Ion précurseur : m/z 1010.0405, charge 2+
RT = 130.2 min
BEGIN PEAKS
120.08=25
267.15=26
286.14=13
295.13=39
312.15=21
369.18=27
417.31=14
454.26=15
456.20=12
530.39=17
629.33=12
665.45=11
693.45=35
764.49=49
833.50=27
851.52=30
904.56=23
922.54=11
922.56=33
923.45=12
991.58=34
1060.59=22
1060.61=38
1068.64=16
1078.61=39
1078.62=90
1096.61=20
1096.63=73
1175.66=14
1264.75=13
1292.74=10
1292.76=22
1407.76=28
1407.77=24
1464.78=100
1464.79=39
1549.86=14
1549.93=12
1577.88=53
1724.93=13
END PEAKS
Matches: {"[iTRAQ4plex]-K[iTRAQ4plex]LYASASSPVDGLFFE": "99%"}
Mods: an iTRAQ 4-plex tag on the N-terminus and an iTRAQ 4-plex tag on K1; Molecular formula: C89[13C]6H143N19[15N]2O27; Mass error: +3.0 ppm; Bond coverage: 12 of 15; Taxon: Acidithiobacillus ferrooxidans; Observed mass: 2018.066 Da
Matched peaks: 295.13 -> y2, 923.45 -> y8, 417.31 -> b1, 530.39 -> b2, 693.45 -> b3, 764.49 -> b4, 851.52 -> b5, 922.56 -> b6, 1096.63 -> b8, 1292.74 -> b10, 1407.77 -> b11, 1464.79 -> b12, 1577.88 -> b13, 1724.93 -> b14, 833.50 -> b5-18, 904.56 -> b6-18, 991.58 -> b7-18, 1078.61 -> b8-18, 1175.66 -> b9-18, 665.45 -> a3, 1264.75 -> a10, 286.14 -> internal DGL, 312.15 -> internal PVD, 369.18 -> internal PVDG, 629.33 -> internal PVDGLF

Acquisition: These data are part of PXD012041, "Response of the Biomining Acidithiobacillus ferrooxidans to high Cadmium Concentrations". Taxonomy: Acidithiobacillus ferrooxidans ATCC 53993. Conditions of this sample: strain: ATCC 53993; material: cells; itraq mix: control (114), adapted to 100 mM CdSO4 (115), 60 min shock in 75 mM CdSO4 (116). The peptides result from digestion with trypsin. The data come from TripleTOF 5600.